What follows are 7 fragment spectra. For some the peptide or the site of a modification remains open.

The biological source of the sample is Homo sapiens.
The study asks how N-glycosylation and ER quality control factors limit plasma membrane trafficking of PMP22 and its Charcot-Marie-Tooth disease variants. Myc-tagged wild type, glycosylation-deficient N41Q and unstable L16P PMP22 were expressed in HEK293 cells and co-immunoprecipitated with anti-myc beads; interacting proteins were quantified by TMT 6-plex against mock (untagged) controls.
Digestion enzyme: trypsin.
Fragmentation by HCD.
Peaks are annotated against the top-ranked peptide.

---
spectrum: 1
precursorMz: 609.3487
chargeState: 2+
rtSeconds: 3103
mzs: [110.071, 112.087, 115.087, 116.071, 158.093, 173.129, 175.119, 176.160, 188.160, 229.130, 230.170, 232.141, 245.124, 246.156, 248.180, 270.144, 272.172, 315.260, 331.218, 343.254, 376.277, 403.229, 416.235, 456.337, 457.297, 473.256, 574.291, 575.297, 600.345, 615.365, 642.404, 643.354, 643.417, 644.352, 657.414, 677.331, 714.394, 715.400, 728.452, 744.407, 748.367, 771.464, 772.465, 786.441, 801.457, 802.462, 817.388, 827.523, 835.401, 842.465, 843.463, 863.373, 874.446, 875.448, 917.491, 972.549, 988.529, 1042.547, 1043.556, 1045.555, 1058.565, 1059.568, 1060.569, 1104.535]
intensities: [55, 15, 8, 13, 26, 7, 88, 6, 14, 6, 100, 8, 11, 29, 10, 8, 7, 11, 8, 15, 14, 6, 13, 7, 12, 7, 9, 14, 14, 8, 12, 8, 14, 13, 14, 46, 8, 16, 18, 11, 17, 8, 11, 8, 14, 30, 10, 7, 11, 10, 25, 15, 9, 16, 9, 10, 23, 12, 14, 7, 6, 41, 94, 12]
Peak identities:
- imm. R-NH3, 112.087
- y1-NH3, 158.093
- y1, 175.119
- tag ion, 230.170
- y2-NH3, 245.124
- b2, 416.235
- b3, 473.256
- a5, 615.365
- b5, 643.354
- b5 isotope, 644.352
- b6, 714.394
- b6 isotope, 715.400
- y9, 801.457
- y9 isotope, 802.462
- b8, 842.465
- b8 isotope, 843.463
Plausible peptides:
#1 [+229.1629]-ADGGLAAGLSR with an M+1 precursor | high
Bond coverage: 6 of 10; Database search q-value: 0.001; Taxon: Homo sapiens; Residues whose order the peaks leave open: A1-D2, G4-L5, A7-G8, L9-S10

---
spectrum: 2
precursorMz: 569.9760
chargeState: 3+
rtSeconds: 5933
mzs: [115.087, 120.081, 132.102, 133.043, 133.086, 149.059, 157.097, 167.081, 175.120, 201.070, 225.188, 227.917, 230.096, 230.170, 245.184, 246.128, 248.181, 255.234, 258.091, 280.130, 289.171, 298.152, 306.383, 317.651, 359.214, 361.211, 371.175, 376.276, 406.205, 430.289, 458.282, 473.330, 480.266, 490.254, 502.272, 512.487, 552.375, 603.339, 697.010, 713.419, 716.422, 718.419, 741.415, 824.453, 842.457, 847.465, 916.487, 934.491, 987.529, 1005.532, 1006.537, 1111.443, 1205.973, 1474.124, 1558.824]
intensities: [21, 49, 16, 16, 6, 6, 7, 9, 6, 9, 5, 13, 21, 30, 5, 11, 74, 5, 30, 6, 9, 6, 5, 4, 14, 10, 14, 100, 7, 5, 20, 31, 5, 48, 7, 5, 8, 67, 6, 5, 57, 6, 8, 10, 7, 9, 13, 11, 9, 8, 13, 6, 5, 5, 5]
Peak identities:
- y1, 132.102
- imm. C(cam), 133.043
- tag ion, 230.170
- y2, 245.184
- b1, 361.211
- int. PC[+57.0215]L, 371.175
- b2, 490.254
- y4, 502.272
- b3, 603.339
- b4, 716.422
- b5, 847.465
- b6-H2O, 916.487
- b6, 934.491
- b7-H2O, 987.529
- b7, 1005.532
- b7 isotope, 1006.537
Plausible peptides:
#1 [+229.1629]-MELLMSALSPC[+57.0215]LL with an M+1 precursor | high
Bond coverage: 10 of 12; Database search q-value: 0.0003; Taxon: Homo sapiens; Residues whose order the peaks leave open: L8-S9, P10-C11

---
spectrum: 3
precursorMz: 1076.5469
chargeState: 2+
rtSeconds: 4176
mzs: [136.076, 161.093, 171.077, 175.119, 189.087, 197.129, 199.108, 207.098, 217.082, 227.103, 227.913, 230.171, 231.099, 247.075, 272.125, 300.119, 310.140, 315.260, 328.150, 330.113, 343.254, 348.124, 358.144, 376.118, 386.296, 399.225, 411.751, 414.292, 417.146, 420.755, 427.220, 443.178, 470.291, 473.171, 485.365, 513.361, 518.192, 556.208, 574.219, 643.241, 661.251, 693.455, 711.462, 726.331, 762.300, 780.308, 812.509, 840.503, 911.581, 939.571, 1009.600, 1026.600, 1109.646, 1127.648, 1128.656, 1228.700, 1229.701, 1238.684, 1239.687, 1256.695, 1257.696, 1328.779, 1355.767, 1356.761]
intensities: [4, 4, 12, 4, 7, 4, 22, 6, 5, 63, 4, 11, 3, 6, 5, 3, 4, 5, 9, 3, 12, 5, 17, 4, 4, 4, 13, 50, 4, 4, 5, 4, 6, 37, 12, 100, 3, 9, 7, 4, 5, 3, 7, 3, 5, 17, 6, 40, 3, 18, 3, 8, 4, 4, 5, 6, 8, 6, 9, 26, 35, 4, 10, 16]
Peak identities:
- y2-H2O, 189.087
- int. VP, 197.129
- int. PT, 199.108
- y2, 207.098
- int. DT, 217.082
- int. PE, 227.103
- tag ion, 230.171
- int. TE, 231.099
- int. PTE-H2O, 310.140
- a1, 315.260
- int. PTE, 328.150
- b1, 343.254
- a2, 386.296
- b2, 414.292
- int. VPTE, 427.220
- a3, 485.365
- b3, 513.361
- b5-H2O, 693.455
- b5, 711.462
- a6, 812.509
- b6, 840.503
- a7, 911.581
- b7, 939.571
- b8, 1026.600
- b9-H2O, 1109.646
- b9, 1127.648
- b9 isotope, 1128.656
- a10, 1228.700
- a10 isotope, 1229.701
- b10-H2O, 1238.684
- b10-H2O isotope, 1239.687
- b10, 1256.695
- b10 isotope, 1257.696
- b11, 1355.767
- b11 isotope, 1356.761
Plausible peptides:
#1 [+229.1629]-LAVPTEVSTEVPEM[+15.9949]DTST with an M+1 precursor | fairly high
Bond coverage: 11 of 17; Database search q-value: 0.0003; Taxon: Homo sapiens; Residues whose order the peaks leave open: P4-T5, P12-T16, S17-T18

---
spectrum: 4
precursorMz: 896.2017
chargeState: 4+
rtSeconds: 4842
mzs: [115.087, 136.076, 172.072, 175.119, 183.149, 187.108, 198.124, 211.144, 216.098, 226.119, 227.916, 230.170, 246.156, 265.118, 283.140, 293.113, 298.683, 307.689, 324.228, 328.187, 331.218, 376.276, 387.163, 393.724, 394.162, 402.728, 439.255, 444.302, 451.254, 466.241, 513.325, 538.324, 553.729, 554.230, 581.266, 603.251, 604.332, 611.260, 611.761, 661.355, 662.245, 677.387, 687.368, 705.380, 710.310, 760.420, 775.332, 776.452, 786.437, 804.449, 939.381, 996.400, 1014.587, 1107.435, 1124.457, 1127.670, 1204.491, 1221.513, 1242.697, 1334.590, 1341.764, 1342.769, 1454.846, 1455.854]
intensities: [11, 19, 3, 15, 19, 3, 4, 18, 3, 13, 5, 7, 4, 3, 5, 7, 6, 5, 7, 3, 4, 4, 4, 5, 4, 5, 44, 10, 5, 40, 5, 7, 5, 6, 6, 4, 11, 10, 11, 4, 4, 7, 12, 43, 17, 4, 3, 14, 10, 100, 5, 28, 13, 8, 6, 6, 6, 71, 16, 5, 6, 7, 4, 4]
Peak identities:
- imm. Y, 136.076
- int. NG, 172.072
- y1, 175.119
- int. PL-CO, 183.149
- int. PQ-CO, 198.124
- int. PL, 211.144
- int. NT, 216.098
- int. PQ, 226.119
- tag ion, 230.170
- y2, 246.156
- int. TY, 265.118
- int. PQG, 283.140
- int. YE, 293.113
- int. PLI, 324.228
- int. IDV, 328.187
- b1, 331.218
- int. NGNT, 387.163
- int. TYE, 394.162
- int. PLID, 439.255
- b2, 444.302
- y4, 466.241
- int. PLIDV, 538.324
- y11-H2O++, 553.729
- y11-H2O++ isotope, 554.230
- y5, 581.266
- b3, 604.332
- y12++, 611.260
- y12++ isotope, 611.761
- a4, 677.387
- b4-H2O, 687.368
- b4, 705.380
- y6, 710.310
- a5, 776.452
- b5-H2O, 786.437
- b5, 804.449
- y9, 939.381
- y10, 996.400
- b7, 1014.587
- y11-NH3, 1107.435
- y11, 1124.457
- b8, 1127.670
- y12-NH3, 1204.491
- y12, 1221.513
- b9, 1242.697
- y13, 1334.590
- b10, 1341.764
- b10 isotope, 1342.769
- b11, 1454.846
- b11 isotope, 1455.854
Plausible peptides:
#1 [+229.1629]-TIC[+57.0215]TVPLIDVINGNTYEIIPQGGGDEDGYAR with an M+2 precursor | medium
#2 [+229.1629]-TIC[+57.0215]TVPLIDVIN[+0.9840]GNTYEIIPQGGGDEDGYAR with an M+1 precursor | very low
Either deamidation, or the instrument picked a heavier isotope.
Taxon: Homo sapiens

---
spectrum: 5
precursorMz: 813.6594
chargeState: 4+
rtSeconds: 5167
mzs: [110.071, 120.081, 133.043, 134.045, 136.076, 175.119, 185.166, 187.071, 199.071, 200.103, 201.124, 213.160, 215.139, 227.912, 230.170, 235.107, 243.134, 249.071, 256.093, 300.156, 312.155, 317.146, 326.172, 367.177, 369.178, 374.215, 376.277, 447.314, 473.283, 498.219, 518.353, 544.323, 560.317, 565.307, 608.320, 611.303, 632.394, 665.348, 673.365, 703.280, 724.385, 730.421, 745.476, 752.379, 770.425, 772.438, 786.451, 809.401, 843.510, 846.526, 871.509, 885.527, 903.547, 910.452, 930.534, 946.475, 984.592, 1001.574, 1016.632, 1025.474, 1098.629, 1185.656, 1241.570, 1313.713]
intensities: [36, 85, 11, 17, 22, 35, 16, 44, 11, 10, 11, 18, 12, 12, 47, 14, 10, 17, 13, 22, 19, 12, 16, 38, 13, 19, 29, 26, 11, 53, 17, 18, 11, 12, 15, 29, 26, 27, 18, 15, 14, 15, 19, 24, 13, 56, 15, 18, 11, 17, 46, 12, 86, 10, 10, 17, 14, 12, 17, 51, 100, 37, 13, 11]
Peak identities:
- imm. C(cam), 133.043
- y1, 175.119
- tag ion, 230.170
- y3, 374.215
- y4, 473.283
- y5, 544.323
- y6, 673.365
- b5, 772.438
- y7, 786.451
- a6, 843.510
- b6, 871.509
- y8, 946.475
- b7, 984.592
Plausible peptides:
#1 [+229.1629]-LLDSNVIEC[+57.0215]TLSVESTGQEC[+57.0215]LEAVAQR with an M+1 precursor | fairly high
Bond coverage: 10 of 26; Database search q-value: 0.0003; Taxon: Homo sapiens; Residues whose order the peaks leave open: L1-N5, E8-E19, A25-Q26

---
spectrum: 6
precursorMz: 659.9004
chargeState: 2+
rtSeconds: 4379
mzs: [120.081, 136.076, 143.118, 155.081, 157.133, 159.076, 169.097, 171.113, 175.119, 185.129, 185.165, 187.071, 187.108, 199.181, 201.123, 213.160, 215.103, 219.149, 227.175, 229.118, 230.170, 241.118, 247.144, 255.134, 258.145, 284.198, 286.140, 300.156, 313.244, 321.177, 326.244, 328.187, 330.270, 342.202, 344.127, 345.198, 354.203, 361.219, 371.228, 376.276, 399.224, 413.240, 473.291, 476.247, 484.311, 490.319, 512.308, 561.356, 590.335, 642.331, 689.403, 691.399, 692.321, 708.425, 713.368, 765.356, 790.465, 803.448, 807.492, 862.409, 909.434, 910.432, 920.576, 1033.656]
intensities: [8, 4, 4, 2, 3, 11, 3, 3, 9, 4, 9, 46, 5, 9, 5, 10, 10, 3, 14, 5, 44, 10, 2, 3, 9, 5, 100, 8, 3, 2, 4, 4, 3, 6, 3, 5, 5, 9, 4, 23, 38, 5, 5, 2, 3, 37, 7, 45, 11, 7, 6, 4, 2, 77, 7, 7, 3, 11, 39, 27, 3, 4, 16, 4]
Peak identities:
- imm. F, 120.081
- int. AV-CO, 143.118
- a2, 159.076
- int. AV, 171.113
- int. VL-CO, 185.165
- b2, 187.071
- int. LL-CO, 199.181
- int. VL, 213.160
- int. VF-CO, 219.149
- int. LL, 227.175
- tag ion, 230.170
- int. VF, 247.144
- a3, 258.145
- int. AVL, 284.198
- b3, 286.140
- int. VLL, 326.244
- a4, 371.228
- y1, 376.276
- b4, 399.224
- y2-NH3, 473.291
- a5, 484.311
- y2, 490.319
- b5, 512.308
- y3, 561.356
- y4-NH3, 691.399
- y4, 708.425
- y5-NH3, 790.465
- y5, 807.492
- y6, 920.576
- y7, 1033.656
Plausible peptides:
#1 DAVLLVFANK[+229.1629] | high
Precursor mass error: +0.2 ppm; Bond coverage: 8 of 9; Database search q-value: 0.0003; Residues whose order the peaks leave open: D1-A2

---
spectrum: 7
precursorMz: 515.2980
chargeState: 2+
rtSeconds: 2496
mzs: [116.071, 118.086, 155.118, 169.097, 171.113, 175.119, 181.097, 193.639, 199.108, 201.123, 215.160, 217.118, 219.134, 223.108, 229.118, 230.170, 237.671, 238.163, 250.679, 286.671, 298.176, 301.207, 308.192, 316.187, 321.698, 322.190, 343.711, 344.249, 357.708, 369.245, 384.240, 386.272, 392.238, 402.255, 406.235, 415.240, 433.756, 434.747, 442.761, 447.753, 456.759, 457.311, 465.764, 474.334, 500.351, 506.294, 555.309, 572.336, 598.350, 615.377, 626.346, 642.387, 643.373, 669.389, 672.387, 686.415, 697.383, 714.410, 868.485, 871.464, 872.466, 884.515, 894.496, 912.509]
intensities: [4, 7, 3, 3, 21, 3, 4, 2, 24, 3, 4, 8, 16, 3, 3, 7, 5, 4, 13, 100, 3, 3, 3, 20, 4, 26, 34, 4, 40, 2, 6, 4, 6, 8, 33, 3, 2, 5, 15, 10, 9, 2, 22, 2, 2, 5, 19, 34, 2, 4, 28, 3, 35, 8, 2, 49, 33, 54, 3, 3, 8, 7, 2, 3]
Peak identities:
- y1, 118.086
- int. AP, 169.097
- int. PT-CO, 171.113
- int. PT-H2O, 181.097
- int. PT, 199.108
- y2-H2O, 201.123
- y2, 219.134
- tag ion, 230.170
- y3-H2O, 298.176
- y3, 316.187
- b4++, 322.190
- b5++, 357.708
- b1, 386.272
- b6++, 406.235
- b7-H2O++, 447.753
- b7++, 456.759
- b2, 457.311
- prec-H2O++, 506.294
- b3-NH3, 555.309
- b3, 572.336
- a4, 615.377
- b4-NH3, 626.346
- b4, 643.373
- a5, 686.415
- b5-NH3, 697.383
- b5, 714.410
- a7, 884.515
- b7-H2O, 894.496
- b7, 912.509
Plausible peptides:
#1 [+229.1629]-RADAAPTV | high
Precursor mass error: -0.3 ppm; Bond coverage: 7 of 7; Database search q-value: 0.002; Residues whose order the peaks leave open: none